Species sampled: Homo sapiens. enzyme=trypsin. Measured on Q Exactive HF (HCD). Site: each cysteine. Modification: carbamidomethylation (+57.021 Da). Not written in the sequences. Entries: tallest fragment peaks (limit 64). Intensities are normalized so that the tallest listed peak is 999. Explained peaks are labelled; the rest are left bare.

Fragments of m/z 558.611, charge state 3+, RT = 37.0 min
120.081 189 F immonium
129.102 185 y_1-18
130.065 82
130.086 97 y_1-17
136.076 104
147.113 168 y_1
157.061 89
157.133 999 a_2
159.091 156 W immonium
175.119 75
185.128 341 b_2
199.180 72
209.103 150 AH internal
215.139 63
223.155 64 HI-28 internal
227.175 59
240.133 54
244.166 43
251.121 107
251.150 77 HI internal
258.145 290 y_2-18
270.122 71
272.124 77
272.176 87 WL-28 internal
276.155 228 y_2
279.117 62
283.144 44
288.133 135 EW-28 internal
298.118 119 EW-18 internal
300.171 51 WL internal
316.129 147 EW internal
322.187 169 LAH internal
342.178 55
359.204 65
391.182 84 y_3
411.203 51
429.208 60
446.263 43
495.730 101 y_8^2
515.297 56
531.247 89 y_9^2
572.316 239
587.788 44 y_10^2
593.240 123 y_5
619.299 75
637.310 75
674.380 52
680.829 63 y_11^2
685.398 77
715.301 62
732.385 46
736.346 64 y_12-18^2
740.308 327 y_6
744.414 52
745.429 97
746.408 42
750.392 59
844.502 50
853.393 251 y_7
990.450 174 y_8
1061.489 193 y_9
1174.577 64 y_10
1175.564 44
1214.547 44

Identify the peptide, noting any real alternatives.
{"ALEWLAHIFSN[Deamidated]DEK": "confident"}

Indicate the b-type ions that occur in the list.
b2.